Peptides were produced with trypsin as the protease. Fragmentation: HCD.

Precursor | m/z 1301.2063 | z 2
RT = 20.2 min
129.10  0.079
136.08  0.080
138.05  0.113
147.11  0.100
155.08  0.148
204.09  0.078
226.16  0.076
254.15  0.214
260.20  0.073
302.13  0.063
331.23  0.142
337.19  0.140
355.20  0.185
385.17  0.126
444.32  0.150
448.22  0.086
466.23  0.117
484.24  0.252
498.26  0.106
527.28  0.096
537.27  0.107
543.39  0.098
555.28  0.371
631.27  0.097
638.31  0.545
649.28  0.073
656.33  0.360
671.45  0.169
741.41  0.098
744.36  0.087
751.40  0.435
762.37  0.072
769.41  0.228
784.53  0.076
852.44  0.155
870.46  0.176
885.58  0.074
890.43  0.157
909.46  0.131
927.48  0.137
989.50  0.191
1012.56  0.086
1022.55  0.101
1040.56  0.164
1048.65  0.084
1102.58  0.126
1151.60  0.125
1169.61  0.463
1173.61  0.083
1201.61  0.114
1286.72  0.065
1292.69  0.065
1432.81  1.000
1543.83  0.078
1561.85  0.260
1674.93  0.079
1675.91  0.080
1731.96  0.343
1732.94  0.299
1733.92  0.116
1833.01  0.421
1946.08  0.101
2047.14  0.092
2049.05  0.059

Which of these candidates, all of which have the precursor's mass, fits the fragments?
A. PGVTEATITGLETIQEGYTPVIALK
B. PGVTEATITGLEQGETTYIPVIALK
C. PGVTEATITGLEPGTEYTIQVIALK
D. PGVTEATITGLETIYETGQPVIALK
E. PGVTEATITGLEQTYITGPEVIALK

C; PGVTEATITGLEPGTEYTIQVIALK. The counts of b and y ions that match are 23 for A, 23 for B, 27 for C, 23 for D and 23 for E.

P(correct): 99%
Ion assignments: 129.10 = y1-H2O, 136.08 = immonium Y, 147.11 = y1, 155.08 = b2, 226.16 = a3, 254.15 = b3, 260.20 = y2, 302.13 = internal-TEA, 331.23 = y3, 337.19 = b4-H2O, 355.20 = b4, 385.17 = internal-EPGT, 444.32 = y4, 466.23 = b5-H2O, 484.24 = b5, 527.28 = a6, 537.27 = b6-H2O, 543.39 = y5, 555.28 = b6, 638.31 = b7-H2O, 649.28 = internal-PGTEYT, 656.33 = b7, 671.45 = y6, 741.41 = a8, 751.40 = b8-H2O, 769.41 = b8, 784.53 = y7, 852.44 = b9-H2O, 870.46 = b9, 885.58 = y8, 909.46 = b10-H2O, 927.48 = b10, 1012.56 = a11, 1022.55 = b11-H2O, 1040.56 = b11, 1048.65 = y9, 1151.60 = b12-H2O, 1169.61 = b12, 1292.69 = precursor-NH3 2+, 1432.81 = y13, 1543.83 = y14-H2O, 1561.85 = y14, 1674.93 = y15, 1731.96 = y16, 1833.01 = y17, 1946.08 = y18, 2047.14 = y19